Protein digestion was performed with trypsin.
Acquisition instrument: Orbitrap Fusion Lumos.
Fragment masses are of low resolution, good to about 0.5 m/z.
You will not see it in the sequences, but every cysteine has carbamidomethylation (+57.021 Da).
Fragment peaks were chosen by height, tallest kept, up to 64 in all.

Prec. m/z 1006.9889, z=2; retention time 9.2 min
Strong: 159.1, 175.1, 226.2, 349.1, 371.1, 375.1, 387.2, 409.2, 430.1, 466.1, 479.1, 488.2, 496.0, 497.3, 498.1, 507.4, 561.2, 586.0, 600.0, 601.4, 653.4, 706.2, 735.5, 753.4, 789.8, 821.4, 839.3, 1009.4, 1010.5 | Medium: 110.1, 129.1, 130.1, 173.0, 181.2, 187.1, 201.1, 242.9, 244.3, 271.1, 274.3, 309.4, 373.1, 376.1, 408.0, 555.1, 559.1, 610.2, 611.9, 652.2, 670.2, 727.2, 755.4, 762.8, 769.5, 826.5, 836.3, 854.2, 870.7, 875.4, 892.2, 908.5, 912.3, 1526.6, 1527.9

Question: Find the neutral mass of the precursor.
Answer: 2011.963 Da, i.e. (m/z − 1.00728) × 2.

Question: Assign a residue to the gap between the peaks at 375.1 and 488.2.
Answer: gap=113.1; residue=leucine or isoleucine (L/I); residue mass=113.1

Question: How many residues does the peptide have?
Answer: A total of 19 residues.

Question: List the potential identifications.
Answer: VSGENGSLEMPSSHILAER - confident, 99%

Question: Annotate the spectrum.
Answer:
imm H: 110.1
a2: 159.1
y1: 175.1
b2: 187.1
b4: 373.1
y3: 375.1
y3 M+1: 376.1
y4: 488.2
y5: 601.4
b8-17: 727.2
y13(2+): 735.5
y15(2+): 821.4
y8: 912.3
y9: 1009.4
y14: 1526.6

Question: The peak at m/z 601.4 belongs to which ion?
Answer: m/z: 601.4 | Ion: y5 | Description: the last 5 residues (ILAER), charge 1+

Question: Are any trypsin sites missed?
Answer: None.

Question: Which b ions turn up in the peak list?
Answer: b2 and b4.